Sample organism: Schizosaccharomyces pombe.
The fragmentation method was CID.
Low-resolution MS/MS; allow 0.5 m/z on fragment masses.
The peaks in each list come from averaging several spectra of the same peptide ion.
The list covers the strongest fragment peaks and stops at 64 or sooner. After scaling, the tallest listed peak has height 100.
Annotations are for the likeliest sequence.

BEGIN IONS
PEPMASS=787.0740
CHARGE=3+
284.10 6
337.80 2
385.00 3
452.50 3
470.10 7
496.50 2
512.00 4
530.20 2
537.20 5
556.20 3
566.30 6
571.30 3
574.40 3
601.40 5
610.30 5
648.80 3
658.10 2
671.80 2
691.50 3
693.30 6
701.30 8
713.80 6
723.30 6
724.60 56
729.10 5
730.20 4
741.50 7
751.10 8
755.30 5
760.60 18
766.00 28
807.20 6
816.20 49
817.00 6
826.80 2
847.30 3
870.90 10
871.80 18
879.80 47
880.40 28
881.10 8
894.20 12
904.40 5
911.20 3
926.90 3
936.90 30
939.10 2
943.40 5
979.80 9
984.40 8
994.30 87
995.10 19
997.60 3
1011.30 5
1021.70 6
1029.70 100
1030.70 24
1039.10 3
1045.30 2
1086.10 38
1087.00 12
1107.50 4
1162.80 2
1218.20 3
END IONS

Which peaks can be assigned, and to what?
1029.70	y18++
994.30	y17++
724.60	y19+++
816.20	y14++
879.80	y15++
1086.10	y19++
936.90	y16++
870.90	y15-H2O++
701.30	b13++ or a7
284.10	b3-H2O
601.40	b6
571.30	b11++

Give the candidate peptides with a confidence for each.
* STIADIQGEILC(cam)VSQFTLHAR - 0.99

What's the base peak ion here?
Ion y18++ is the peak at m/z 1029.70: the last 18 residues (ADIQGEILCVSQFTLHAR), charge 2+.

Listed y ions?
y14, y15, y16, y17, y18 and y19.